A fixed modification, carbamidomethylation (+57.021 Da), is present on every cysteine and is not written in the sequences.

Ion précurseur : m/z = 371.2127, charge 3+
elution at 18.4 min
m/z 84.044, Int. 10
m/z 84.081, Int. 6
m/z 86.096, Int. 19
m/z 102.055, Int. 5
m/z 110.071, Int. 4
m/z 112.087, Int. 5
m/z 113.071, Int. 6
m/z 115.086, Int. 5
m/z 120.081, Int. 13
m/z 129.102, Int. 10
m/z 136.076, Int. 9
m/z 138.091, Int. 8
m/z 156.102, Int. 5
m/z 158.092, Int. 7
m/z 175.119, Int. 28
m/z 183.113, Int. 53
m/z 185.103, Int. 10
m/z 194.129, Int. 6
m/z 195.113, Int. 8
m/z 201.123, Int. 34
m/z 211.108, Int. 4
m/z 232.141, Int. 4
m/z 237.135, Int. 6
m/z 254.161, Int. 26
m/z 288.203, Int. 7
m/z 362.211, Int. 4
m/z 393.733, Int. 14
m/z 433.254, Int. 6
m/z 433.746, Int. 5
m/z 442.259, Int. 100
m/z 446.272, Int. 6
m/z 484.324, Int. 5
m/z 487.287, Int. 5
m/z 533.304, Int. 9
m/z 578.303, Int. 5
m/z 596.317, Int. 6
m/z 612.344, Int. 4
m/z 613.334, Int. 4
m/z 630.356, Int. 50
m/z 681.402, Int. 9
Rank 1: EVPRPSGTLR [0.99]
Mods: none
Formula: C47H82N16O15
Error: +1.5 ppm
Share of listed intensity explained: 66%
Bonds covered: 7 of 9
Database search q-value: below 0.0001
From protein: Uncharacterized protein (TGME49_312420, S8EY22)
Taxon: Toxoplasma gondii
Neutral mass: 1110.616 Da
Peak labels:
m/z 84.044, Int. 10 <imm(E-H2O)>
m/z 84.081, Int. 6 <?>
m/z 86.096, Int. 19 <imm(L/I)>
m/z 102.055, Int. 5 <a1>
m/z 110.071, Int. 4 <?>
m/z 112.087, Int. 5 <imm(R-NH3)>
m/z 113.071, Int. 6 <?>
m/z 115.086, Int. 5 <?>
m/z 120.081, Int. 13 <?>
m/z 129.102, Int. 10 <?>
m/z 136.076, Int. 9 <?>
m/z 138.091, Int. 8 <?>
m/z 156.102, Int. 5 <?>
m/z 158.092, Int. 7 <y1-NH3>
m/z 175.119, Int. 28 <y1>
m/z 183.113, Int. 53 <?>
m/z 185.103, Int. 10 <?>
m/z 194.129, Int. 6 <?>
m/z 195.113, Int. 8 <?>
m/z 201.123, Int. 34 <a2>
m/z 211.108, Int. 4 <b2-H2O>
m/z 232.141, Int. 4 <?>
m/z 237.135, Int. 6 <?>
m/z 254.161, Int. 26 <int(PR)>
m/z 288.203, Int. 7 <y2>
m/z 362.211, Int. 4 <?>
m/z 393.733, Int. 14 <y7²⁺>
m/z 433.254, Int. 6 <y8-H2O²⁺>
m/z 433.746, Int. 5 <y8-NH3²⁺>
m/z 442.259, Int. 100 <y8²⁺>
m/z 446.272, Int. 6 <y4>
m/z 484.324, Int. 5 <?>
m/z 487.287, Int. 5 <?>
m/z 533.304, Int. 9 <y5>
m/z 578.303, Int. 5 <?>
m/z 596.317, Int. 6 <int(PRPSGT)>
m/z 612.344, Int. 4 <y6-H2O>
m/z 613.334, Int. 4 <y6-NH3>
m/z 630.356, Int. 50 <y6>
m/z 681.402, Int. 9 <?>

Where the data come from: The sample was taken from Toxoplasma gondii ME49. Cleavage enzyme: trypsin. Instrument used: Orbitrap Eclipse.